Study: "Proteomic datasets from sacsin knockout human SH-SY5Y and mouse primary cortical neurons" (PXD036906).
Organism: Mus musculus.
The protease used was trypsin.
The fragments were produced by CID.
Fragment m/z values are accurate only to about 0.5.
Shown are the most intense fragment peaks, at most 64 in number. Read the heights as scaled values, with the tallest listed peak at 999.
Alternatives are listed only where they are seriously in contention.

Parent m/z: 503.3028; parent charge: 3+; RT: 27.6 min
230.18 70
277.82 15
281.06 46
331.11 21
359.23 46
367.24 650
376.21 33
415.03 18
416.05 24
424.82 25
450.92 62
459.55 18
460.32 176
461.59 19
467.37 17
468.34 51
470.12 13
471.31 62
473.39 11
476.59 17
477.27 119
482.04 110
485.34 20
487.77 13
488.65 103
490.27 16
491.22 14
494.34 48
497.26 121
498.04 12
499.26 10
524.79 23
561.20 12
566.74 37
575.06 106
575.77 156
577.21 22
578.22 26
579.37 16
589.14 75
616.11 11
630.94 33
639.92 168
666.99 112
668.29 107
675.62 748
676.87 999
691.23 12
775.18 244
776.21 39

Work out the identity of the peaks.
[(376.21, "y1"), (367.24, "y2^2+"), (424.82, "y3^2+"), (524.79, "y5^2+"), (575.77, "y6^2+"), (589.14, "b3"), (775.18, "b5"), (460.32, "y4^2+ or b2"), (497.26, "prec-H2O^3+"), (776.21, "b5 M+1")]

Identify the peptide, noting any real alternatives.
(+229.16)-ETEADK(+229.16)K(+229.16)
Confidence: confident, 99%
Other candidates: none close